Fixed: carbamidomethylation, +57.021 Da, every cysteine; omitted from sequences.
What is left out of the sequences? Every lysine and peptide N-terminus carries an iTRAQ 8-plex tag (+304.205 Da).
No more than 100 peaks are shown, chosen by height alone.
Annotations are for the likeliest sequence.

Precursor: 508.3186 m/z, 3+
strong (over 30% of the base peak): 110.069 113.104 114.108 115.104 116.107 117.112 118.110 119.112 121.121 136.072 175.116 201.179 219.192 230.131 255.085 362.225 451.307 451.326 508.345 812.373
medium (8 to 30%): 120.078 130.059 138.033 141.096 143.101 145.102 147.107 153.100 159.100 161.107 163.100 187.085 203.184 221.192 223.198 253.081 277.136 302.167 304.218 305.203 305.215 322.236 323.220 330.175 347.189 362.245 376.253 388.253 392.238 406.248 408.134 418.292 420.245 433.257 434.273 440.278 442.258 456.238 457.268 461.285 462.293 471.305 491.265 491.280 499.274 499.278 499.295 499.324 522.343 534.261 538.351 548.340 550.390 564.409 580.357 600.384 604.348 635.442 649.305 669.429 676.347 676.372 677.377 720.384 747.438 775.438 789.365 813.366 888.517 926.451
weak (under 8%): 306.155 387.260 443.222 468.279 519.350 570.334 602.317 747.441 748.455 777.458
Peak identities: 113.104 = reporter ion, 114.108 = reporter ion, 115.104 = reporter ion, 116.107 = reporter ion, 117.112 = reporter ion, 118.110 = reporter ion, 119.112 = reporter ion, 121.121 = reporter ion, 305.215 = intact tag, 376.253 = b1, 451.326 = y1, 491.280 = b2, 564.409 = y2, 602.317 = b3-17, 635.442 = y3, 676.347 = b4, 747.438 = a5, 775.438 = b5, 888.517 = b6
Suggested sequence: ADQGVLALK, highly likely, 85%
Monoisotopic mass: 1521.9340 Da
Explained intensity: 30%
Protein: Eukaryotic translation initiation factor 3 subunit H (Ahy_Scaffold8g108563, A0A444WNH7)
Protein's organism: Arachis hypogaea
Precursor neutral mass: 1521.934 Da

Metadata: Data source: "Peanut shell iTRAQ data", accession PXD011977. Species sampled: Arachis hypogaea. Conditions of this sample: run type: fraction series; material: shell; extract: high-pH reversed-phase peptide fraction; itraq channels: mixed treatment conditions. Enzymatic digestion was performed using trypsin. Mass spectrometer used: TripleTOF 5600.